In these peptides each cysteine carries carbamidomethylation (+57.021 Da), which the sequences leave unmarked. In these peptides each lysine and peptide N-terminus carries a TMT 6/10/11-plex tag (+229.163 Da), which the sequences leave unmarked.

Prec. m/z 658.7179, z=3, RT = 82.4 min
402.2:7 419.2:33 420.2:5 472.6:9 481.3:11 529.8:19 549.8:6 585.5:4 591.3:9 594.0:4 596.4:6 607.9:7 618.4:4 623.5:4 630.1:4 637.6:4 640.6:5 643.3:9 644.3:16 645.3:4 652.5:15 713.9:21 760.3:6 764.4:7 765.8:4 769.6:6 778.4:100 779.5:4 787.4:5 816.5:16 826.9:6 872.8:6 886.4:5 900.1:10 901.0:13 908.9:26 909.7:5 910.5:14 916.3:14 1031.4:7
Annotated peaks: 402.2 = y3-NH3, 419.2 = y3, 420.2 = y3 M+1, 472.6 = b6²⁺, 529.8 = b7²⁺, 591.3 = b3, 607.9 = b9²⁺, 643.3 = y5-H2O, 644.3 = y5-NH3 or y11²⁺, 652.5 = precursor-H2O³⁺, 713.9 = b11²⁺, 760.3 = y6, 765.8 = y13²⁺, 778.4 = b12²⁺, 787.4 = b5, 816.5 = y14²⁺, 826.9 = b13²⁺, 901.0 = b14²⁺, 916.3 = y8, 1031.4 = y9
Top candidate: LTFPVRDGVVLEPFR (confident, 99%)
Mods: only the fixed ones
Molecular formula: C90[13C]4H149N22[15N]O23
Monoisotopic mass: 1973.1301 Da
Precursor mass error: +0.9 ppm

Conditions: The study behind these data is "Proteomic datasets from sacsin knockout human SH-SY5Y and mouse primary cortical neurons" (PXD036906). This sample is of Mus musculus origin. The proteins had been digested by trypsin. The fragments were produced by CID. Expect fragment mass errors of up to 0.5 m/z.